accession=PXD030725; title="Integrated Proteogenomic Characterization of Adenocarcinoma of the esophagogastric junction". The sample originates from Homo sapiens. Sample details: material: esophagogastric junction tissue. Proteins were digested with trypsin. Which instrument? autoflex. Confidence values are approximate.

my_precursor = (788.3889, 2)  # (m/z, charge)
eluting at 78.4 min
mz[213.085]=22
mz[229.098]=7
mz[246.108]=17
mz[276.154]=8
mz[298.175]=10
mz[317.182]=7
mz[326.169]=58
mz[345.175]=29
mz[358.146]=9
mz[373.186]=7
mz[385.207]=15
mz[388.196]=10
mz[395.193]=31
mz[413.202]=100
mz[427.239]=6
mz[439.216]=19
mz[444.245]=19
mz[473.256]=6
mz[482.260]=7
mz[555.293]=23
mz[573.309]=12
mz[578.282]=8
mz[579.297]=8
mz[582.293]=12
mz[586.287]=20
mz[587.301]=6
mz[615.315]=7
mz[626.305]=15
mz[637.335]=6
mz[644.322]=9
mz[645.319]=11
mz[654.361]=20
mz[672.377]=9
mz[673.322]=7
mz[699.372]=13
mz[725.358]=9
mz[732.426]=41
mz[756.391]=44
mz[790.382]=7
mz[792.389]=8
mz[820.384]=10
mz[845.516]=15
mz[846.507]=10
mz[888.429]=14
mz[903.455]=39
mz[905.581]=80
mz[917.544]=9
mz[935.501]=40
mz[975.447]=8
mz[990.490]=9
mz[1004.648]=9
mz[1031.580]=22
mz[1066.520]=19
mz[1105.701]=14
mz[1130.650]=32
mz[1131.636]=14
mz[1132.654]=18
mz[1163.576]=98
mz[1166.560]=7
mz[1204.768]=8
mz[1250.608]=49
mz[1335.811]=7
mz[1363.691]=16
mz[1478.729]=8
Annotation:
y2	276.15
y3	439.22
y4	586.29
y5	699.37
y6	756.39
y7	903.46
y8	1066.52
y9	1163.58
y9++	582.29
y10	1250.61
y11	1363.69
y12	1478.73
b2	213.09
b3	326.17
b4	413.20
b6	673.32
b7	820.38
b9	990.49
b4-H2O	395.19
a3	298.18
a4	385.21
a6	645.32
a7	792.39
Likeliest peptide: PDISPYFGLFYEK
Certainty: 99%
Modified residues: none; Precursor error: -1.6 ppm; Cleavages seen: 11 of 12; Protein: Lysosome membrane protein 2 (SCARB2, Q14108); Position in protein: 193-205; Organism: Homo sapiens; Stretches of unproven order: E12-K13